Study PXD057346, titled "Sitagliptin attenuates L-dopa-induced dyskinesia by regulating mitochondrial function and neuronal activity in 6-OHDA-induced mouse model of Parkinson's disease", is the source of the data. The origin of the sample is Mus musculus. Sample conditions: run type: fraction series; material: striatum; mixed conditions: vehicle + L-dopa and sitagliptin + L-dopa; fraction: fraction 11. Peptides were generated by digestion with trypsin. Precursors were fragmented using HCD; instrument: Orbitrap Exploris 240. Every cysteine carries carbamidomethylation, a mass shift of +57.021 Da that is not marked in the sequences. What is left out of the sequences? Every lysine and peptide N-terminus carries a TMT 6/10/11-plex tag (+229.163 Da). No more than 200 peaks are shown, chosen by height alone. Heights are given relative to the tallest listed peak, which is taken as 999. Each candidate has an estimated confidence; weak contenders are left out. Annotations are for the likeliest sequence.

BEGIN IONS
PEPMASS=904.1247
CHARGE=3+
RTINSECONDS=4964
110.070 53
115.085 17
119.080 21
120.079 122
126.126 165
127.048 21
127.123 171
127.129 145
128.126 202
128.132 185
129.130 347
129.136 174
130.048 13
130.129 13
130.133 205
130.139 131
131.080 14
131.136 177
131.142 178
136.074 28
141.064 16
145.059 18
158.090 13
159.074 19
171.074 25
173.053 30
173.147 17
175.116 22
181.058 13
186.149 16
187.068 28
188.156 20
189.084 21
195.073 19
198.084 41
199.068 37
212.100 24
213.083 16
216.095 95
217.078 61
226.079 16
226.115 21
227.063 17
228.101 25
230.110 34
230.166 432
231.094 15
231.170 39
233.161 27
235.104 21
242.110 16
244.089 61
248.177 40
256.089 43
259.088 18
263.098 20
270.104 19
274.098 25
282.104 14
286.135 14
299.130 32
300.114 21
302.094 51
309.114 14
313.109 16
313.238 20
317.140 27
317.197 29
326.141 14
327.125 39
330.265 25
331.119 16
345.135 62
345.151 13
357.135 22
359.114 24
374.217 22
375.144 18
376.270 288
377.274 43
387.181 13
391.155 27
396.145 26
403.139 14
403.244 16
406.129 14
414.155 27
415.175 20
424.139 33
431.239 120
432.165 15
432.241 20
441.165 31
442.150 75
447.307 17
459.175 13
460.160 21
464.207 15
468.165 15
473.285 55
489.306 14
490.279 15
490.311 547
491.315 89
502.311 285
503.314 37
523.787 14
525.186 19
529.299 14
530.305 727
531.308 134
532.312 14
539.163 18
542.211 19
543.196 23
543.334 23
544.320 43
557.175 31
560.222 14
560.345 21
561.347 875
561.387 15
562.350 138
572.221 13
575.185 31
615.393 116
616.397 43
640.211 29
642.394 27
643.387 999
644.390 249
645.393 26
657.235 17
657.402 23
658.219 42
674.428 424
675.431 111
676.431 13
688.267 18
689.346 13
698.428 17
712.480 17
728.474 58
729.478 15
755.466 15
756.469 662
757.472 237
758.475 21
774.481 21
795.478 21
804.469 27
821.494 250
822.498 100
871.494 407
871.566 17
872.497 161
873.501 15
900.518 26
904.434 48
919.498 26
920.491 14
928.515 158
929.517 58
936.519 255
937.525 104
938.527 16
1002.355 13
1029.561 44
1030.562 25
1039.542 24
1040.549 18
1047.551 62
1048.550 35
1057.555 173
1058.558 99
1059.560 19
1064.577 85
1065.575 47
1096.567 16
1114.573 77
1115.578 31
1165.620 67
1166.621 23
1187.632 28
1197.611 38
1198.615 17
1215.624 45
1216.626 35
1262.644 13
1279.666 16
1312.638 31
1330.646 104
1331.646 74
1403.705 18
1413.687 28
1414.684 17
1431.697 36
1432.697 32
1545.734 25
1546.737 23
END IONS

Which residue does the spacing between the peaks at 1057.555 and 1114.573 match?
That is a gap of 57.018, so it matches glycine (G) (residue mass 57.021).

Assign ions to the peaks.
imm. F 120.079
reporter ion 126.126
reporter ion 127.123
reporter ion 127.129
reporter ion 128.126
reporter ion 128.132
reporter ion 129.130
reporter ion 129.136
reporter ion 130.129
reporter ion 130.133
reporter ion 130.139
int. GT-CO 131.080
reporter ion 131.136
reporter ion 131.142
int. GT-H2O 141.064
int. N[Deamidated]G-CO 145.059
int. GT 159.074
int. N[Deamidated]G 173.053
int. GE 187.068
int. TD-CO 189.084
int. TN-H2O 198.084
int. TD-H2O 199.068
int. TQ-H2O 212.100
int. TN 216.095
int. TD 217.078
int. TQ 230.110
intact tag 230.166
intact tag 13C 231.170
int. DF-CO 235.104
int. QD 244.089
int. GTD-H2O 256.089
int. DF 263.098
int. GTD 274.098
int. LN[Deamidated]G 286.135
int. TNT-H2O 299.130
int. N[Deamidated]GE 302.094
int. DTN-H2O 313.109
int. TNT 317.140
b1 317.197
int. TQD-H2O 327.125
int. DTN 331.119
int. TQD 345.135
int. N[Deamidated]GEG 359.114
b2 374.217
int. GTDT 375.144
y1 376.270
y1 13C 377.274
int. QDF 391.155
int. EGTD 403.139
a3 403.244
int. LN[Deamidated]GE 415.175
b3 431.239
int. TDTN 432.165
b3 13C 432.241
int. NTQD 459.175
y2-NH3 473.285
y2 490.311
y2 13C 491.315
a4 502.311
a4 13C 503.314
y7-H2O++ 523.787
b4 530.305
b4 13C 531.308
b4 13C2 532.312
y3-H2O 543.334
y3-NH3 544.320
y3 561.347
y3 13C 562.350
a5 615.393
a5 13C 616.397
b5 643.387
b5 13C 644.390
b5 13C2 645.393
y4-NH3 657.402
y4 674.428
y4 13C 675.431
y4 13C2 676.431
a6 728.474
a6 13C 729.478
b6 756.469
b6 13C 757.472
b6 13C2 758.475
y5-NH3 804.469
y5 821.494
y5 13C 822.498
b7 871.494
b7 13C 872.497
b7 13C2 873.501
a8 900.518
y6-NH3 919.498
b8 928.515
b8 13C 929.517
y6 936.519
y6 13C 937.525
y6 13C2 938.527
a9 1029.561
a9 13C 1030.562
b9-H2O 1039.542
b9-H2O 13C 1040.549
y7-NH3 1047.551
y7-NH3 13C 1048.550
b9 1057.555
b9 13C 1058.558
b9 13C2 1059.560
y7 1064.577
y7 13C 1065.575
b10-H2O 1096.567
b10 1114.573
b10 13C 1115.578
y8 1165.620
y8 13C 1166.621
a11 1187.632
b11-H2O 1197.611
b11-H2O 13C 1198.615
b11 1215.624
b11 13C 1216.626
y9-NH3 1262.644
y9 1279.666
b12-H2O 1312.638
b12 1330.646
b12 13C 1331.646
a13 1403.705
b13-H2O 1413.687
b13-H2O 13C 1414.684
b13 1431.697
b13 13C 1432.697
b14 1545.734
b14 13C 1546.737

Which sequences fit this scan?
SGGVILN[Deamidated]GEGTDTNTQDFLANK
Certainty: very strong